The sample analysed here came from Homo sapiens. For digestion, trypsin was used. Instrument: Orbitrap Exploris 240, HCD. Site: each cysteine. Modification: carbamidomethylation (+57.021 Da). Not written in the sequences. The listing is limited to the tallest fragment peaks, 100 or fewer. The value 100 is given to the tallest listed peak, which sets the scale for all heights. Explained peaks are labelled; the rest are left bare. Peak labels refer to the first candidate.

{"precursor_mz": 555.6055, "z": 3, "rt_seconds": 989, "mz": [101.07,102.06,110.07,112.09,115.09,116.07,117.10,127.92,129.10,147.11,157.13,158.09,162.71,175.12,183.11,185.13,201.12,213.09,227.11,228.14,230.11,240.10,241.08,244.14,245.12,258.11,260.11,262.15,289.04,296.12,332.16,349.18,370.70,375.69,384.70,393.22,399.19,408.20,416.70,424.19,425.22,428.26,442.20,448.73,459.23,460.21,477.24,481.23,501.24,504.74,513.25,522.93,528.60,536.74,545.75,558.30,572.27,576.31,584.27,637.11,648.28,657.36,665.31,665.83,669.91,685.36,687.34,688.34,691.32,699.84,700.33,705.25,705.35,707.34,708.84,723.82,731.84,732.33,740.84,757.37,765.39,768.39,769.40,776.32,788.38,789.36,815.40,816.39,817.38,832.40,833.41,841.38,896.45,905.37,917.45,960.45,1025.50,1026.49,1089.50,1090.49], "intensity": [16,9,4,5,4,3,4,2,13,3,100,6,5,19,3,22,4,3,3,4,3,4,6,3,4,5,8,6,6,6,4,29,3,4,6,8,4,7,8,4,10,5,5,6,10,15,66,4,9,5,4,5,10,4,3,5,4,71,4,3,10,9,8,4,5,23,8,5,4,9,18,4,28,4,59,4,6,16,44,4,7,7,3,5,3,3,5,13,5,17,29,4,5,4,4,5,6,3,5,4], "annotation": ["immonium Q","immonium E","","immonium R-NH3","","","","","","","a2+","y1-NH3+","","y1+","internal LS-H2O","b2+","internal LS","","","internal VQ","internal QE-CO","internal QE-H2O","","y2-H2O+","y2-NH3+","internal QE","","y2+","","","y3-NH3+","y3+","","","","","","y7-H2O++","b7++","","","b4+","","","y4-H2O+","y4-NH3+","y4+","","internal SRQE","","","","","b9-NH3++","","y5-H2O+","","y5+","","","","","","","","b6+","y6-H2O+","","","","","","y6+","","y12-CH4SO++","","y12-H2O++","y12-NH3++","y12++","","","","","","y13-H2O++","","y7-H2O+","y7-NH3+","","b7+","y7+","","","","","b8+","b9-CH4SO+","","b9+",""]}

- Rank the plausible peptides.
  ALSRQEM(ox)QEVQSSR 99%

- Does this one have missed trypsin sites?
  Missed sites: 1, after R4.

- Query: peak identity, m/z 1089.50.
  m/z 1089.50 is identified as b9+, representing the first 9 residues (ALSRQEMQE), charge 1+.

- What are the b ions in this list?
  b2, b4, b6, b7, b8 and b9.

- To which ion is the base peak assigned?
  The m/z 157.13 peak is a2+, meaning the first 2 residues (AL), charge 1+, minus CO.